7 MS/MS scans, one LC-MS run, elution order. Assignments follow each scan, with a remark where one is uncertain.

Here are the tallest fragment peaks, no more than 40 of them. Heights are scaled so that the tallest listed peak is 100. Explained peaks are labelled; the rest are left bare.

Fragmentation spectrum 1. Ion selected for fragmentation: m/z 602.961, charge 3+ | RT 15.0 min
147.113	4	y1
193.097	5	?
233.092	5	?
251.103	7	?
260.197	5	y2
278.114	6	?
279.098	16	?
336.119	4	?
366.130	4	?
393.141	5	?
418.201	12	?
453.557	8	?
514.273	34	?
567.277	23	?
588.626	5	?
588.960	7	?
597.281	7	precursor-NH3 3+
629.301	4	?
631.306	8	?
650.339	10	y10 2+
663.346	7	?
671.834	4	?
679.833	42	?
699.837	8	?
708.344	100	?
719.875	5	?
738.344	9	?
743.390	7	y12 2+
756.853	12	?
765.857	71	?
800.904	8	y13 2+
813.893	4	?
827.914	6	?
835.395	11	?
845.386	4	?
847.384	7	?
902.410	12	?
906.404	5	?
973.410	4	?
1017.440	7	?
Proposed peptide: [+43.0058]-YDSVHGQWKHHELK
Certainty: less likely, 30%
Could also be: YDSVHGQWK[+43.0058]HHELK, less likely, 10%; something else, about even, 60%
The peaks do not settle the modification site.

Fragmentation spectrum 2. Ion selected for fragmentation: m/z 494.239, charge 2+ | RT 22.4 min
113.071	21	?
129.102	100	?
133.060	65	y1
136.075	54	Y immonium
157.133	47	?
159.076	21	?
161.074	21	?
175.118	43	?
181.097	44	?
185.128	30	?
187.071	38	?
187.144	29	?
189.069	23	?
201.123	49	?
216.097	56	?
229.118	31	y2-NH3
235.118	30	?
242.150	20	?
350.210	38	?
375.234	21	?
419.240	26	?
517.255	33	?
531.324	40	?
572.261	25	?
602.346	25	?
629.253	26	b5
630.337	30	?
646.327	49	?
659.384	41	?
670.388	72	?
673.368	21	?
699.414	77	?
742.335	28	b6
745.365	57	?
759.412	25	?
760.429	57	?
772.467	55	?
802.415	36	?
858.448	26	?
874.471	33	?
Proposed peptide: YC[+57.0215]PHALIN
Certainty: about even, 60%
Could also be: something else, about even, 40%

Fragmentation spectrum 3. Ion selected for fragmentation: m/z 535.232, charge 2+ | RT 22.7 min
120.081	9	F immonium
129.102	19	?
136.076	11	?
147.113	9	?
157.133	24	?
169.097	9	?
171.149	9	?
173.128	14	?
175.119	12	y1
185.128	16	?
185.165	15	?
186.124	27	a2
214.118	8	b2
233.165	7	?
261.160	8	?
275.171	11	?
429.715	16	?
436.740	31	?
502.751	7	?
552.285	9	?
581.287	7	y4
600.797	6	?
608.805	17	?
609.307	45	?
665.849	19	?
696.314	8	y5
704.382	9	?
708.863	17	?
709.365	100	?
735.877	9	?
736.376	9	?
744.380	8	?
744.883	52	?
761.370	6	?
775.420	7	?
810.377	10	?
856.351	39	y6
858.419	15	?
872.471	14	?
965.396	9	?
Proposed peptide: NVC[+57.0215]DC[+57.0215]FVR
Certainty: more likely than not, 80%
Could also be: something else, less likely, 20%

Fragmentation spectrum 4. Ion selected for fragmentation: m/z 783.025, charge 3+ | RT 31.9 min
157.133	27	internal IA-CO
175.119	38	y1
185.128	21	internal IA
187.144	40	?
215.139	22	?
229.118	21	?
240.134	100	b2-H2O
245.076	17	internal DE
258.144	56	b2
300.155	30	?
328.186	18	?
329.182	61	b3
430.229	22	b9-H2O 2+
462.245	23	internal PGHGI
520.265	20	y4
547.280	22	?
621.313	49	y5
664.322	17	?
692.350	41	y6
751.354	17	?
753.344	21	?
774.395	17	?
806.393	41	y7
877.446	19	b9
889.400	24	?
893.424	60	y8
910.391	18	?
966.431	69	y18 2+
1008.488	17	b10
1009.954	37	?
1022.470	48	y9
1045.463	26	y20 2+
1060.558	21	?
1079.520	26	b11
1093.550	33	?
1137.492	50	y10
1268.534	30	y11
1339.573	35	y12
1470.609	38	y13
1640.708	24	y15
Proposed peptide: [+43.0058]-TIASPGHGIMAMDESNATC[+57.0215]GKR
Certainty: highly likely, 90%

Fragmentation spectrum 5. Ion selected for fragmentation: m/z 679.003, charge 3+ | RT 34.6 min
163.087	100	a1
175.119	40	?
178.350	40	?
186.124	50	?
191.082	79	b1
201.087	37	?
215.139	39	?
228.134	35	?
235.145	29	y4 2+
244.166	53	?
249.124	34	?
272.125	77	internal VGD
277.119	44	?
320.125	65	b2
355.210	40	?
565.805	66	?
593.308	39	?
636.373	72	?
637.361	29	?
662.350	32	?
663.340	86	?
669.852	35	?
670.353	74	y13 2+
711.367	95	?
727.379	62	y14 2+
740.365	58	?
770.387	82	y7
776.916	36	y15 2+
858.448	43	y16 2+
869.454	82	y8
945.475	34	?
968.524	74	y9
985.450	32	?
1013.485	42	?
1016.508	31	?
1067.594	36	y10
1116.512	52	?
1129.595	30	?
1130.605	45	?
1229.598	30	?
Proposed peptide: [+43.0058]-FEYVNGSQVVVGDEHGKK
Certainty: more likely than not, 80%
Could also be: something else, less likely, 20%

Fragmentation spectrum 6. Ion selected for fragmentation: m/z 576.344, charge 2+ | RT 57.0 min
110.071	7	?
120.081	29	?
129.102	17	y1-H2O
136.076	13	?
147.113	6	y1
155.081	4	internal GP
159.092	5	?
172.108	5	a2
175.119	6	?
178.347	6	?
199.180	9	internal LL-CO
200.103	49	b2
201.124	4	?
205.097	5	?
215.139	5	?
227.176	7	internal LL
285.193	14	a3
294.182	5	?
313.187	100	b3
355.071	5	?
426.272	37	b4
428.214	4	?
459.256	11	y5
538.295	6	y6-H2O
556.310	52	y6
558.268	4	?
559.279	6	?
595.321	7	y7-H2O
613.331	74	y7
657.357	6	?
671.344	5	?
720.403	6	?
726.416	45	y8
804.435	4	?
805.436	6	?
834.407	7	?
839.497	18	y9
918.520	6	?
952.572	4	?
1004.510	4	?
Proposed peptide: [+43.0058]-GVLLIGPPGTGK
Certainty: highly likely, 90%

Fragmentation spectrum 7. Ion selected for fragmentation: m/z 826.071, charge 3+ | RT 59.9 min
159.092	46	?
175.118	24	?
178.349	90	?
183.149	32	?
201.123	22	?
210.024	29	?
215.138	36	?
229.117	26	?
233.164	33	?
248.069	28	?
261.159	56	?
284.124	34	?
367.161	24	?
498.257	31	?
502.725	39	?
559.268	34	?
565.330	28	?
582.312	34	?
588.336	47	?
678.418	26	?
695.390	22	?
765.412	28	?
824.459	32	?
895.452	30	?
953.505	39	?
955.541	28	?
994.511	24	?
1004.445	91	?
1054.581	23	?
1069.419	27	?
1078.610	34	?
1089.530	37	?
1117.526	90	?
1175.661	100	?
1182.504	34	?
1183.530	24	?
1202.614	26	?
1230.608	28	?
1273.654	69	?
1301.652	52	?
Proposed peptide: unassigned

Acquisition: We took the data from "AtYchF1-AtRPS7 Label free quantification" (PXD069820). The biological material was derived from Arabidopsis thaliana. Label-free proteomics of Arabidopsis seedlings overexpressing AtYchF1 or AtRPS7 in their respective knockdown mutant backgrounds. Lines expressing interaction-deficient mutant forms are included to assess the functional significance of the YchF1–RPS7 interaction, with Columbia wild type as a control. Experimental condition: material: whole seedlings; time: 11 days old. Protease used: trypsin. MS instrument: Orbitrap Fusion Lumos | fragmentation: HCD.